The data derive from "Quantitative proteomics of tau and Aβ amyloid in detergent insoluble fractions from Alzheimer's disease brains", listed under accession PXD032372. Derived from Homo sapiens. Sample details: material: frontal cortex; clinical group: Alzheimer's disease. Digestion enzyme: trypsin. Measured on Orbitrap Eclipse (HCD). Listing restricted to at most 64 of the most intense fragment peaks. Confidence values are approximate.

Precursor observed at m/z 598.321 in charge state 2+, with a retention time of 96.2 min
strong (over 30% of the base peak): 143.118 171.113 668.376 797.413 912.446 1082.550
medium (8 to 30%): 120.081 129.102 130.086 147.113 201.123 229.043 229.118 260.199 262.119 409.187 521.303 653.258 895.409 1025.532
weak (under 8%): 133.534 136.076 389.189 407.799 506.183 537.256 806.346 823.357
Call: LGLDEFNFIK, very strong
PTMs: none; Theoretical neutral mass: 1194.6285 Da; Bonds covered: 8 of 9; Source protein: Protein kinase C epsilon type (PRKCE, Q02156); Protein positions: 403-412; Species: Homo sapiens; Measured neutral mass: 1194.627 Da; Order not fixed by the main ion series: N7-F8
What each peak is:
y1 147.113
y2 260.199
y4 521.303
y5 668.376
y6 797.413
y7 912.446
y8 1025.532
y9 1082.550
b2 171.113
y1-H2O 129.102
y1-NH3 130.086
a2 143.118
LD-CO internal 201.123
LD internal 229.118
FN internal 262.119
FNF internal 409.187
immonium F 120.081